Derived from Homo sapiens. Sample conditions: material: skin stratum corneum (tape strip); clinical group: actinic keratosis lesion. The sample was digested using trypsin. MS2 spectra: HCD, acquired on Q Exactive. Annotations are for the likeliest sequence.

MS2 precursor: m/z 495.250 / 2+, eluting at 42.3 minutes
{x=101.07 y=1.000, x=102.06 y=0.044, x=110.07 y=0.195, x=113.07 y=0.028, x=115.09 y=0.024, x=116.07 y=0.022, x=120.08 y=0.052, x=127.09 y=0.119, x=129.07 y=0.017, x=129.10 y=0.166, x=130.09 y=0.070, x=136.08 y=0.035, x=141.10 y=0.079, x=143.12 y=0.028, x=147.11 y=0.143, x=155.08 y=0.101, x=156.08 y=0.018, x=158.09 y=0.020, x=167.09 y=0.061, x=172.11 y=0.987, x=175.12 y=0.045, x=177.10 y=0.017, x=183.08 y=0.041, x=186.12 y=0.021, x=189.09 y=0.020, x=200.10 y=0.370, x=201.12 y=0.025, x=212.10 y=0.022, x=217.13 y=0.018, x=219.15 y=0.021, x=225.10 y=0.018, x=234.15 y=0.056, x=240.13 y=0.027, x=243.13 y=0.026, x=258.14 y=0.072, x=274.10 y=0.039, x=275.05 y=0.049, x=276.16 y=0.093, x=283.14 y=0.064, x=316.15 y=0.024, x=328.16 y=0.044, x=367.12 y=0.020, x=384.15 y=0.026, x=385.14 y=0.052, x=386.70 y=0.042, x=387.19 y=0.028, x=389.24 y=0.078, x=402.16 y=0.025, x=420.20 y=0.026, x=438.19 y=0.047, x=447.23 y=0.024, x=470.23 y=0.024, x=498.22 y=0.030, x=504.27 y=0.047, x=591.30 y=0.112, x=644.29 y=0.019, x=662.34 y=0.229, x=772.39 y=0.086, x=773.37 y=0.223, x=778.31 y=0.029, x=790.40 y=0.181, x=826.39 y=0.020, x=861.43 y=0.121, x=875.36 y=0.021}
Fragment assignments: a1 101.07 | imm. E 102.06 | b1 129.07 | y1-H2O 129.10 | y1-NH3 130.09 | y1 147.11 | a2 172.11 | b2 200.10 | int. LE 243.13 | y2-H2O 258.14 | int. ASD 274.10 | y2 276.16 | int. SDL 316.15 | b3 328.16 | y7-H2O 2+ 386.70 | y7-NH3 2+ 387.19 | y3 389.24 | int. QASD 402.16 | y4 504.27 | y5 591.30 | y6 662.34 | y7-H2O 772.39 | y7-NH3 773.37 | y7 790.40 | y8 861.43
Plausible peptides:
1) (+57.02)-AAQASDLEK [favoured]
Neutral mass: 988.485 Da